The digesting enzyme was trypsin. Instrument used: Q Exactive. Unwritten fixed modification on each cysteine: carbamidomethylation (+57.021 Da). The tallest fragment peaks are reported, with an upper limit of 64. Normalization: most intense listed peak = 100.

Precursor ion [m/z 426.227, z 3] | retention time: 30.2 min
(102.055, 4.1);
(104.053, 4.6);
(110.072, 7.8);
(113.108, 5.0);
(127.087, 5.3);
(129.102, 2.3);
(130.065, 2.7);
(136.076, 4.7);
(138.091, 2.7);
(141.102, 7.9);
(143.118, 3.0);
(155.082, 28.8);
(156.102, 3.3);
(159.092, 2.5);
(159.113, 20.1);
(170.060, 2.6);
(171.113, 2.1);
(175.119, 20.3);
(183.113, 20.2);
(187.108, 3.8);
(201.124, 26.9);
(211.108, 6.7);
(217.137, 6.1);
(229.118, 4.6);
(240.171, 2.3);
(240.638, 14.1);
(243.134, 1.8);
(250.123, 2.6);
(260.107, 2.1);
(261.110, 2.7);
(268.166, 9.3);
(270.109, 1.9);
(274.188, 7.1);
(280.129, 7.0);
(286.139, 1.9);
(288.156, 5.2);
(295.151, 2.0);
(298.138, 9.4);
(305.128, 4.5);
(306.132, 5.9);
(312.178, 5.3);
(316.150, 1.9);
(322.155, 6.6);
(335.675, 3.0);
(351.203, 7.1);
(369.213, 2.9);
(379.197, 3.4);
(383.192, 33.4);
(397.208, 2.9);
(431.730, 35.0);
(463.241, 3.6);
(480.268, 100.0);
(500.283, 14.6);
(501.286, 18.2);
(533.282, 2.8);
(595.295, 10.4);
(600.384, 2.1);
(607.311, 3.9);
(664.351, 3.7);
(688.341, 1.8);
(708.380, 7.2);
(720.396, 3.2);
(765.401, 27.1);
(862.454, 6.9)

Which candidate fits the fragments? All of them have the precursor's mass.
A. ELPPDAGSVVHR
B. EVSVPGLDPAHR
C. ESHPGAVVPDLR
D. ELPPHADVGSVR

B, i.e. EVSVPGLDPAHR. Matching b and y ions: 3 for A, 11 for B, 2 for C and 3 for D.

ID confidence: 0.99
Explained peaks: a1 = 102.06; immonium H = 110.07; internal PG-CO = 127.09; internal GL-CO = 143.12; internal PG = 155.08; internal VS-CO = 159.11; internal GL = 171.11; y1 = 175.12; internal VS = 187.11; a2 = 201.12; b2-H2O = 211.11; b2 = 229.12; y4 2+ = 240.64; internal PGL = 268.17; internal GLD = 286.14; a3 = 288.16; y2-NH3 = 295.15; b3-H2O = 298.14; y2 = 312.18; b3 = 316.15; internal PGLD = 383.19; b4-H2O = 397.21; y8 2+ = 431.73; y4-NH3 = 463.24; y4 = 480.27; y5 = 595.30; y6 = 708.38; y7 = 765.40; y8 = 862.45